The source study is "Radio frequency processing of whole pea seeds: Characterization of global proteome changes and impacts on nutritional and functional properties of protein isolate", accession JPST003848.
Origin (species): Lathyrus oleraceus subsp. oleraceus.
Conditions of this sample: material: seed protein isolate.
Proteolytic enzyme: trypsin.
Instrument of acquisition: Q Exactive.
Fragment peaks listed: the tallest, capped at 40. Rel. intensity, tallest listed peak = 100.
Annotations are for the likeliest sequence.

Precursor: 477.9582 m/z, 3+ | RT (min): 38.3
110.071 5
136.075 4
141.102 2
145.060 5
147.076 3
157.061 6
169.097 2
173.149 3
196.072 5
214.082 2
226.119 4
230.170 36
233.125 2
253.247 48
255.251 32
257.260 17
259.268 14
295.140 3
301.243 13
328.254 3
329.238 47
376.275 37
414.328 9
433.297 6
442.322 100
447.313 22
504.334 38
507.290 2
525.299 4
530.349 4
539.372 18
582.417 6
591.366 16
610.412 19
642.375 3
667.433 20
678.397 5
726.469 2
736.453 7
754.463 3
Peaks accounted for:
- internal PA-CO, 141.102
- internal GS, 145.060
- internal PA, 169.097
- internal PAG, 226.119
- tag ion, 230.170
- a1, 301.243
- b1, 329.238
- y1, 376.275
- a2, 414.328
- b2, 442.322
- y2, 447.313
- y3, 504.334
- b3, 539.372
- a4, 582.417
- y4, 591.366
- b4, 610.412
- b5, 667.433
- y5, 678.397
- a6, 726.469
- b6-H2O, 736.453
- b6, 754.463
Proposed peptide: [+229.1629]-VIPAGSSSGAK[+229.1629] (prob. 99%)
Chemical formula: C57[13C]8H112N14[15N]2O19; Theoretical neutral mass: 1430.8499 Da; Precursor error: +2.0 ppm; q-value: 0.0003; Precursor neutral mass: 1430.853 Da; Residues the ladder does not order: none